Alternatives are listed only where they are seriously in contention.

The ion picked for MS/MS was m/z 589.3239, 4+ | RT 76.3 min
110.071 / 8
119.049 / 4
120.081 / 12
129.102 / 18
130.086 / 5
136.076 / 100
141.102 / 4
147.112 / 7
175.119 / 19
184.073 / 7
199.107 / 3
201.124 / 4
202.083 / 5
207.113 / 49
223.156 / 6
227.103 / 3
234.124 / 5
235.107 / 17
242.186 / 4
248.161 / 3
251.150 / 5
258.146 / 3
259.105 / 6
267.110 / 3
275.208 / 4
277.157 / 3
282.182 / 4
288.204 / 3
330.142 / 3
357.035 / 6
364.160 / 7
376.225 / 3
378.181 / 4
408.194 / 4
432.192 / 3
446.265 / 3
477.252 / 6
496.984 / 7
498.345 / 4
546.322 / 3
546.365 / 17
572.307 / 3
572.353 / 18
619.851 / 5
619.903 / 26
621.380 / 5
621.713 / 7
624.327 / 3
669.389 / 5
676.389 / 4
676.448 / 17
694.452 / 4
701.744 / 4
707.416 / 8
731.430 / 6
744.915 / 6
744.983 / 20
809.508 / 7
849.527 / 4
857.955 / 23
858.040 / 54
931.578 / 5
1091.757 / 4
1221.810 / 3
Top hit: YAGSNFPEHIFPALVGRPIIR, 90%
Elemental formula: C111H168N30O27 | Mass error: -1.3 ppm | Bonds covered: 10 of 20 | From protein: Actin-related protein 2 (ACTR2, P61160) | Species: Homo sapiens
Identified fragments:
110.071,immonium H
120.081,immonium F
136.076,immonium Y
175.119,y_1
184.073,int(SN-H2O)
202.083,int(SN)
207.113,a_2
223.156,int(HI-CO)
227.103,int(PE)
235.107,b_2
251.150,int(HI)
259.105,int(GSN)
267.110,int(EH)
282.182,int(PAL)
288.204,y_2
330.142,int(AGSN)
477.252,int(PEHI)
496.984,y_13³⁺
498.345,y_4
546.365,y_10²⁺
572.353,y_15³⁺
619.903,y_11²⁺
621.380,y_16³⁺
621.713,y_16³⁺ 13C
676.448,y_12²⁺
694.452,y_6-NH3
707.416,y_19³⁺
744.983,y_13²⁺

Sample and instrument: The sample originates from Homo sapiens. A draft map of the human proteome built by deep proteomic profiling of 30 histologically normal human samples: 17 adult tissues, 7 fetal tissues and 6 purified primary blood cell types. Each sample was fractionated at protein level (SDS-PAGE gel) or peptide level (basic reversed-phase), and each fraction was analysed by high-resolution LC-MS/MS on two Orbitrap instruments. MS/MS fragmentation: HCD.